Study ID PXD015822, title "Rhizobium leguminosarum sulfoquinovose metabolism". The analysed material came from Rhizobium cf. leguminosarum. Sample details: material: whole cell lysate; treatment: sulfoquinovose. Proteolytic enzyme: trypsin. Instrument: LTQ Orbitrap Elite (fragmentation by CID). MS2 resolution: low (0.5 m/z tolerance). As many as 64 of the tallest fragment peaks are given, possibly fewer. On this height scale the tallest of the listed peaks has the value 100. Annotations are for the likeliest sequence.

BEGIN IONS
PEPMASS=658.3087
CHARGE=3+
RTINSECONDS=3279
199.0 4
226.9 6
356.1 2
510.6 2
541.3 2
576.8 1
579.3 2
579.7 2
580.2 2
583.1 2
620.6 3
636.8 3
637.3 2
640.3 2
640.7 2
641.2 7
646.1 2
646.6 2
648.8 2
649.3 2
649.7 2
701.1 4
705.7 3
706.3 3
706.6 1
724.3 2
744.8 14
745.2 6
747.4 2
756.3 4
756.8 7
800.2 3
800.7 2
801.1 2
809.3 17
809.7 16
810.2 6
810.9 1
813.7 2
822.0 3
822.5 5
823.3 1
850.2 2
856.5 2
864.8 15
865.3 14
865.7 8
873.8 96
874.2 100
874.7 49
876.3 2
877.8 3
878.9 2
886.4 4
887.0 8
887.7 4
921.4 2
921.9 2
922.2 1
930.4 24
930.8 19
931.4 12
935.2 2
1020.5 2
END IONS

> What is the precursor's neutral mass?
The value is 1971.904 Da, the product of (m/z − 1.00728) and 3.

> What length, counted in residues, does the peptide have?
16 residues.

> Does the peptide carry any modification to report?
Modifications to report: none.

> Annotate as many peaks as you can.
{"y8+": 1020.5, "y9++ +H": 579.3, "y10++ +D": 636.8, "y12++ +SE": 744.8, "y14++ +EE": 874.2, "y15++ +L": 930.4, "b3+ +ILE": 356.1, "y14-H2O++": 864.8, "y13++ or b14-H2O++": 809.3}

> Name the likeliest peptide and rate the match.
ILEESEDHPDVEELYR
Confidence in the match: 0.99

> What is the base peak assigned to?
For m/z 874.2, the assignment is y14++: the last 14 residues (EESEDHPDVEELYR), charge 2+.

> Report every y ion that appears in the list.
y8, y9, y10, y12, y14 and y15.

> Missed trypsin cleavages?
Zero missed sites.